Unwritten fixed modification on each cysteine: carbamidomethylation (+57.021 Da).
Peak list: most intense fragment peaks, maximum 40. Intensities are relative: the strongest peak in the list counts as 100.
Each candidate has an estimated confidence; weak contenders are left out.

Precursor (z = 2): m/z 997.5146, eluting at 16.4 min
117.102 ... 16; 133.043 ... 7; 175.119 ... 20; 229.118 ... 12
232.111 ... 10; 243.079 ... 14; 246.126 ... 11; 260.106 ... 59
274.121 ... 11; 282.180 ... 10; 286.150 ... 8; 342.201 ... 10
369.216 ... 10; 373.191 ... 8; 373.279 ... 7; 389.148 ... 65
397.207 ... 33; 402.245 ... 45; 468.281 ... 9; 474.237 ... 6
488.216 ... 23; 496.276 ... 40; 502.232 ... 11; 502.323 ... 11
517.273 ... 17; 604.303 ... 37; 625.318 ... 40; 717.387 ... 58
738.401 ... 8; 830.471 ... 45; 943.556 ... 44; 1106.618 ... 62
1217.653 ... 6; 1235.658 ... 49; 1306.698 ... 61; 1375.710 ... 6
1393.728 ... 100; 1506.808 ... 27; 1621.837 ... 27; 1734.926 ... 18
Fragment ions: immonium C(cam) at 133.04, y1 at 175.12, internal LD at 229.12, a2 at 232.11, internal CL-28 at 246.13, b2 at 260.11, internal CL at 274.12, y2-17 at 286.15, internal LDL at 342.20, b3 at 373.19, internal CLD at 389.15, y3 at 402.25, b4 at 488.22, internal CLDL at 502.23, y4 at 517.27, y5 at 604.30, y6 at 717.39, y7 at 830.47, y8 at 943.56, y9 at 1106.62, y10-18 at 1217.65, y10 at 1235.66, y11 at 1306.70, y12-18 at 1375.71, y12 at 1393.73, y13 at 1506.81, y14 at 1621.84, y15 at 1734.93
Putative peptide: VCLDLSAEYLILSDVQR [99%]
Mods: only the fixed ones; Precursor error: -2.2 ppm; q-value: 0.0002; Stretches of unproven order: V1-C2, V15-Q16

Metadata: The peptides come from proteins digested with trypsin. Spectrometer: Orbitrap Fusion Lumos.